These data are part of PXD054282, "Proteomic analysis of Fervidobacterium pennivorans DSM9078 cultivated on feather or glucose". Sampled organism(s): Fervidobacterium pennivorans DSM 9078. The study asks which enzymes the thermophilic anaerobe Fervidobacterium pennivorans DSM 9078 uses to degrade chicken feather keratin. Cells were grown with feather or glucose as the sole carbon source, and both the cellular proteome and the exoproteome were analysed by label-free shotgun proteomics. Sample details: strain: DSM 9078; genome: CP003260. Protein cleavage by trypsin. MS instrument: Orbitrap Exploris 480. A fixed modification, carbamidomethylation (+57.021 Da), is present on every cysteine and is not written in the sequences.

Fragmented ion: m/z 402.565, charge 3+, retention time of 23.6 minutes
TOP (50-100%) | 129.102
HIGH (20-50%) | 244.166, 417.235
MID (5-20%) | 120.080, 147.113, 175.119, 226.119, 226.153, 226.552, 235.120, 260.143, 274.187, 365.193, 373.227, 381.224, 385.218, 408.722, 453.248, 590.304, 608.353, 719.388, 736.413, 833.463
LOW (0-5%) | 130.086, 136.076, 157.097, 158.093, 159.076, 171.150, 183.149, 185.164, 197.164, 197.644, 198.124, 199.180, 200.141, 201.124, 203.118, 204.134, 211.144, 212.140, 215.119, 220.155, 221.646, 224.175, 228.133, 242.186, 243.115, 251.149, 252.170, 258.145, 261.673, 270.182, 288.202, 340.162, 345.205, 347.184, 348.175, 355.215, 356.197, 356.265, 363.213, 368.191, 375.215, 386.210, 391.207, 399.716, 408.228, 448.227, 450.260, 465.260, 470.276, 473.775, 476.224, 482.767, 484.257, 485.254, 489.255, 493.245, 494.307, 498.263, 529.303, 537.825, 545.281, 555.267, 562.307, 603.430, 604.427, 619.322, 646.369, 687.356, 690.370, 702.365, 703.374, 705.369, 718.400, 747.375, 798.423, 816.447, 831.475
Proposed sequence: MKLPQNIHPK
Confidence in the match: high
PTMs: none; Elemental formula: C54H92N16O13S; Matched intensity: 58%; Organism: Fervidobacterium pennivorans
Fragment matches:
y1-18 129.102
y1-17 130.086
y1 147.113
y2-18 226.153
b2-17 243.115
y2 244.166
b2 260.143
internal-PQN 340.162
b3-18 355.215
b3-17 356.197
y3-18 363.213
internal-NIH 365.193
b3 373.227
y3 381.224
y7-17(2+) 408.722
y7(2+) 417.235
b4-17 453.248
y8-17(2+) 465.260
b4 470.276
y8(2+) 473.775
y4 494.307
y9(2+) 537.825
internal-PQNIH 590.304
y5 608.353
internal-PQNIHP 687.356
y6-17 719.388
y6 736.413
y7 833.463